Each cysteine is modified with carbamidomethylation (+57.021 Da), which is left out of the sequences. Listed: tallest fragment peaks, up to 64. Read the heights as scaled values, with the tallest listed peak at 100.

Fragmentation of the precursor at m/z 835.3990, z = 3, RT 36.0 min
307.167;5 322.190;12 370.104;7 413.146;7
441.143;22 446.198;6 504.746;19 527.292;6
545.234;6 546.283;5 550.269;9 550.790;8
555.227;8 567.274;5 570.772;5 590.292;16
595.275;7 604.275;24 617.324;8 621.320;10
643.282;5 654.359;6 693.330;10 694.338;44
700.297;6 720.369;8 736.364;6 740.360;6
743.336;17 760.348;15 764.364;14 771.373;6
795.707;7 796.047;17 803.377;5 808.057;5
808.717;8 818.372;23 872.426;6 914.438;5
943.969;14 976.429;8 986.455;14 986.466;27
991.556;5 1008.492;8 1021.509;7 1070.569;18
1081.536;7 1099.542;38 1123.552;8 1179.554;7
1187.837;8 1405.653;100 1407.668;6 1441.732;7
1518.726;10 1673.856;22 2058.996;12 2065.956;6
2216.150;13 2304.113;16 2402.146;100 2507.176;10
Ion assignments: y2 322.190, y6 693.330, y7 764.364, y9 1008.492, y9(2+) 504.746, y12 1179.554, y12(2+) 590.292, y14 1405.653, y15 1518.726, y18(2+) 872.426, y21 2058.996, b8 818.372, b10 986.455, b11 1099.542, y5-H2O 604.275, y21-NH3(2+) 1021.509, b7-H2O 743.336, b11-H2O 1081.536
Peptide call: TQDTPAFGPALPEGGGPFAANADFR 0.90
PTMs: none
Chemical formula: C112H162N30O36
Theoretical neutral mass: 2503.1768 Da
Precursor error: -0.7 ppm
Matched intensity: 39%
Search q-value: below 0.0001
Source protein: Signal-induced proliferation-associated protein 1 (Sipa1, P46062)
Protein positions: 475-499
Order not fixed by the main ion series: T1-T4, P5-F7, P9-A10, P12-E13, P17-F18, A20-D23, F24-R25

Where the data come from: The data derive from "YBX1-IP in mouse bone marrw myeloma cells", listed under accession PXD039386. The sample comes from Mus musculus. Proteins interacting with YBX1 were immunoprecipitated from total lysate of mouse bone marrow myeloma cells using a YBX1 antibody and identified by mass spectrometry. Recorded for this sample: material: bone marrow myeloma cells; treatment: immunoprecipitation with anti-YBX1 antibody; extract: YBX1 immunoprecipitate, in-gel trypsin digest. Enzyme used for proteolysis: trypsin. Tandem mass spectra were obtained on Q Exactive HF by means of CID fragmentation.